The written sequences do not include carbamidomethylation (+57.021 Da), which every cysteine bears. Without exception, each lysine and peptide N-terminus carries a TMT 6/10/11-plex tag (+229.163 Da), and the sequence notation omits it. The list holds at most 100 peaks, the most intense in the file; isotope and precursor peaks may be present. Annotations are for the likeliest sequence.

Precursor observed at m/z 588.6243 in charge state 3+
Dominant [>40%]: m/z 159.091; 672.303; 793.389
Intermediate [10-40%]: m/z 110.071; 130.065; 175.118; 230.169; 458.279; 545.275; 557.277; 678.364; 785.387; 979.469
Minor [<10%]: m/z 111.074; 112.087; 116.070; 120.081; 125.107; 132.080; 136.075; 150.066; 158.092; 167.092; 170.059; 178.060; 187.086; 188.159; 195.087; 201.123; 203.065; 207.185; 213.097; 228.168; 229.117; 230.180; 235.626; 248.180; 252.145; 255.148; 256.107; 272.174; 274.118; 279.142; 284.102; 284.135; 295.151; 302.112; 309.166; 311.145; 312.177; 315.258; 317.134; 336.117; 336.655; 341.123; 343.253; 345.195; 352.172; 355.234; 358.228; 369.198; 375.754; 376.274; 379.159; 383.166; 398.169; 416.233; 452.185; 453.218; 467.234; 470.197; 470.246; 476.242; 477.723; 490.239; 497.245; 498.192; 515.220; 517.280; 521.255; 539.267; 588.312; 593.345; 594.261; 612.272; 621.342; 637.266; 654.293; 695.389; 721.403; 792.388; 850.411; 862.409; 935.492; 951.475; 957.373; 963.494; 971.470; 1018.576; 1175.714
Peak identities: y1 +R at 175.118; y2 +H at 312.177; y3 +G at 369.198; y4 +T at 470.246; y4^2+ at 235.626; y5 +S at 557.277; y5^2+ at 279.142; y6 +D at 672.303; y6^2+ at 336.655; y7 +I at 785.387; y8 +W at 971.470; b1 +I at 343.253; b2 +D at 458.279; b3 +Y at 621.342; b4 +G at 678.364; b5 +D at 793.389; b6 +W at 979.469; y1-17 at 158.092; y2-17 at 295.151; y3-17 at 352.172; y4-17 at 453.218; y5-18 at 539.267; y6-18 at 654.293; y8-17^2+ at 477.723; a1 at 315.258; a3 at 593.345; a6 at 951.475; internal-GH-28 at 167.092; internal-GH at 195.087; internal-ID-28 at 201.123; internal-DS at 203.065; internal-ID at 229.117; internal-DW-28 at 274.118; internal-DW at 302.112; internal-DYG at 336.117; internal-STGH at 383.166; immonium H at 110.071; immonium R-17 at 112.087; immonium Y at 136.075; immonium W at 159.091; whole tag at 230.169; immonium H isotope at 111.074
Likeliest peptide: IDYGDWIDSTGHR 0.99
Modified residues: only the fixed ones
Chemical formula: C75[13C]4H115N20[15N]O25
Theoretical neutral mass: 1762.8478 Da
Bond coverage: 12 of 12
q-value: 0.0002
Protein match: Uncharacterized protein (NEMVEDRAFT_v1g243799, A7S9P5)
Protein's organism: Nematostella vectensis
Measured neutral mass: 1762.851 Da
Stretches of unproven order: none

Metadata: The sample derives from Nematostella vectensis. Experimental condition: material: decellularized mesoglea (extracellular matrix). Enzymatic digestion was performed using trypsin. The data come from Q Exactive.